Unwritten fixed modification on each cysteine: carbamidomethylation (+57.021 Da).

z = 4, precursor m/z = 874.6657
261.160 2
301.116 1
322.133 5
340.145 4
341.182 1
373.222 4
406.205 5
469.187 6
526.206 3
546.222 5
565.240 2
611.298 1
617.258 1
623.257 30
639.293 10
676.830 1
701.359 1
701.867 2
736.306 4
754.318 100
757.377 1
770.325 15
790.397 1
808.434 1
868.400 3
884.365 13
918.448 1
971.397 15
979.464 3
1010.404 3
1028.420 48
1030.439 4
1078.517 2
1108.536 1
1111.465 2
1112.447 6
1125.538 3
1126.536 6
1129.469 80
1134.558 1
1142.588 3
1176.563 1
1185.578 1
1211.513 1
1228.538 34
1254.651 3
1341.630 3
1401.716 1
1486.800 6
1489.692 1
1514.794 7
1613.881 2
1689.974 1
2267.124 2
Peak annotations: 754.318 (b7); 1129.469 (y11); 1028.420 (y10); 1228.538 (y12); 623.257 (y6); 770.325 (y7); 971.397 (y9); 884.365 (y8); 639.293 (b6); 1126.536 (b10); 469.187 (b4); 1112.447 (y11-NH3); 322.133 (b3-H2O); 406.205 (y4); 340.145 (b3); 736.306 (b7-H2O); 373.222 (int PKF); 526.206 (b5); 979.464 (b9); 1010.404 (y10-H2O); 1341.630 (y13); 261.160 (int FL); 565.240 (y11²⁺); 1111.465 (y11-H2O); 1176.563 (y22-H2O²⁺); 1185.578 (y22²⁺); 1134.558 (b20²⁺); 1211.513 (y12-NH3); 341.182 (int DPK); 611.298 (a6); 301.116 (int QGD); 918.448 (b16²⁺); 1108.536 (b10-H2O); 790.397 (b14²⁺)
Candidates:
* HAMEGIDPKFPEKVQQGDFLVTGSNFGCGSSR | confident, 99%
Calculated monoisotopic mass: 3494.6347 Da; Error: -0.3 ppm; Intensity explained: 89%; Bonds covered: 18 of 31; From protein: 3-isopropylmalate dehydratase small subunit (leuD2, A0A060HL52); Species: Nitrososphaera viennensis; Residues whose order the peaks leave open: H1-M3, P8-K9, P11-V14, G17-F19, G27-C28, G29-R32

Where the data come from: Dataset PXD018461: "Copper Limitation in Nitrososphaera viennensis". Sample: Nitrososphaera viennensis EN76. Sample details: strain: EN76; material: cells; treatment: copper limitation (TETA chelator); time: 13 days; extract: TRIzol protein extract. Protein cleavage by trypsin. Tandem mass spectra were obtained on Q Exactive Plus. Processing: isotope clusters collapsed and converted to charge 1; other peaks left as measured.